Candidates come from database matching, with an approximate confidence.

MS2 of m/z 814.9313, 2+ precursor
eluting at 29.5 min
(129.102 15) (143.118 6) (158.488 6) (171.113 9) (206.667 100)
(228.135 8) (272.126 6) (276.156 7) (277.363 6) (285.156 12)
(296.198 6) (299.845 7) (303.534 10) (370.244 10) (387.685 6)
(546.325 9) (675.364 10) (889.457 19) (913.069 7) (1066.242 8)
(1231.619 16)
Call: AGVGLDNIDVEAAKEK
Reliability: 0.90
Runners-up: none
Modifications: none; Molecular formula: C69H117N19O26; Precursor mass error: +3.9 ppm; Cleavages seen: 7 of 15; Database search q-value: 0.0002; Species: Pyrococcus furiosus; Precursor neutral mass: 1627.848 Da
Ions assigned: y2 = 276.156 | y5 = 546.325 | y6 = 675.364 | y8 = 889.457 | y11 = 1231.619 | b3 = 228.135 | b4 = 285.156 | y1-H2O = 129.102 | internal EAA = 272.126

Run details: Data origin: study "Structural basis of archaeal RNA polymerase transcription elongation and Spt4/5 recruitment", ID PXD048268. The specimen is from Pyrococcus furiosus. The sample was digested using trypsin. The instrument used was Q Exactive HF.